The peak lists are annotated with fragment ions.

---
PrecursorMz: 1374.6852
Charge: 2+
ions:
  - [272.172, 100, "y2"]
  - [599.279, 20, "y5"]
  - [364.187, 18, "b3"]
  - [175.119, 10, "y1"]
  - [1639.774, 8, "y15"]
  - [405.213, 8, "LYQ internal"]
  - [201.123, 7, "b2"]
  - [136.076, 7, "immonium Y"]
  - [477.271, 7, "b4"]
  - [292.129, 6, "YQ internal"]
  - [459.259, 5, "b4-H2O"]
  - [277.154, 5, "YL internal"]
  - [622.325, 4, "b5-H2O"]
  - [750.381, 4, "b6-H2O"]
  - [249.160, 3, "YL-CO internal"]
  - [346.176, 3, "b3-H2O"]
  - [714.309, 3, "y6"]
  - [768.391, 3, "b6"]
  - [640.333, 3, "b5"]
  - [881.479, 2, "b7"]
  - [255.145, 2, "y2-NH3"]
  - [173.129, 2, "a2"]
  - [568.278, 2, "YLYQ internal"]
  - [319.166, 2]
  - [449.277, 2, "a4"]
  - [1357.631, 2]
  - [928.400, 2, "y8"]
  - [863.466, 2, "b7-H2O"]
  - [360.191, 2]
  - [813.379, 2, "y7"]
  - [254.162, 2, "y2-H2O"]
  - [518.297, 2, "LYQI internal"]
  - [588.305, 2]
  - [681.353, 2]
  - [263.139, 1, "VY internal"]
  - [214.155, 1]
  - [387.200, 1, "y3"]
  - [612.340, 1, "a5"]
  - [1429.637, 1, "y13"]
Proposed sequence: TVYLYQIIDPITGETIDVDPDDPR (prob. 99%)
PTMs: none | Molecular formula: C123H190N28O43 | Calculated monoisotopic mass: 2747.3542 Da | Precursor error: +0.6 ppm | Matched intensity: 96%

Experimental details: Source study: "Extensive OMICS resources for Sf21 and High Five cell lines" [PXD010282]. The study's record names Spodoptera frugiperda and Trichoplusia ni. Sample details: strain: Sf21; material: cells; extract: tryptic peptides, high pH reversed-phase prefractionated; method: MaxQuant Andromeda peak list, HCD FTMS. The proteins had been digested by trypsin. Charge deconvolution was applied to those fragments whose charge was readable.